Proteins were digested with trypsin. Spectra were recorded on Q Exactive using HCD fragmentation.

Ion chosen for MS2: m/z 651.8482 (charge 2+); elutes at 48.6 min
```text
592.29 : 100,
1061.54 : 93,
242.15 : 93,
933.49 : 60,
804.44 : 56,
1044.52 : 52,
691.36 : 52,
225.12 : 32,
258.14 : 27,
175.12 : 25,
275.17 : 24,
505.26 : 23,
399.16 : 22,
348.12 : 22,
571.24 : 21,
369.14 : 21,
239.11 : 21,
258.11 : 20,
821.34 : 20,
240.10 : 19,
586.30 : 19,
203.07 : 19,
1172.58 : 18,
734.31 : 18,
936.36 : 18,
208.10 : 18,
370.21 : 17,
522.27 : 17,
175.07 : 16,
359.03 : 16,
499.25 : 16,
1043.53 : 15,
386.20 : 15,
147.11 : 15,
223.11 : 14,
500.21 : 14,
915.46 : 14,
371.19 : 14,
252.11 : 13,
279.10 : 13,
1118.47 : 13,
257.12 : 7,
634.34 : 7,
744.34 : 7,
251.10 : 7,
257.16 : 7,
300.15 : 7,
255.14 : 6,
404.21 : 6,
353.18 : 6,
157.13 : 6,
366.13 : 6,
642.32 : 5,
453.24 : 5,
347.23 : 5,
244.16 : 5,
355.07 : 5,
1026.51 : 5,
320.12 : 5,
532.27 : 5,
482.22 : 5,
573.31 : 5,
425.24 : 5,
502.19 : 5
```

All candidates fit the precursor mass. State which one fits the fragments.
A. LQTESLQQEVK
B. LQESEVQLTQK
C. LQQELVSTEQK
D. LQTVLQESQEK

It's C: LQQELVSTEQK.

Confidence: firm, 99%
Labelled peaks: y5 592.29; y9 1061.54; b2 242.15; y8 933.49; y7 804.44; y9-17 1044.52; y6 691.36; b2-17 225.12; y2-17 258.14; y2 275.17; y4 505.26; internal-QE 258.11; internal-QE-18 240.10; y10-18^2 586.30; y10-17 1172.58; b3 370.21; y9-18^2 522.27; b4 499.25; y9-18 1043.53; y3-18 386.20; y1 147.11; internal-QEL 371.19; internal-QQ 257.12; y2-18 257.16; y3 404.21; b3-17 353.18; b4-17 482.22